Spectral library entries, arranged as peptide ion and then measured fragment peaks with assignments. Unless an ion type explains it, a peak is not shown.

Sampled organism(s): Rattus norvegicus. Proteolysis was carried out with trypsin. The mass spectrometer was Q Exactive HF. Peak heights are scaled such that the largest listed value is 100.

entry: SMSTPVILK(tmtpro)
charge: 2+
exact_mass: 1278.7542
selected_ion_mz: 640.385
mz_array: [169.13, 191.08, 197.13, 219.08, 288.10, 298.18, 305.21, 306.11, 310.21, 389.15, 451.32, 564.40, 677.49, 776.56, 873.61]
intensity_array: [32, 29, 37, 23, 22, 4, 6, 6, 18, 12, 85, 100, 90, 20, 98]
assignment: ["int(PV-CO)", "a2", "int(PV)", "b2", "b3-H2O", "int(TPV)", "intact tag", "b3", "int(PVI)", "b4-H2O", "y1", "y2", "y3", "y4", "y5"]
Chance of being right: 0.99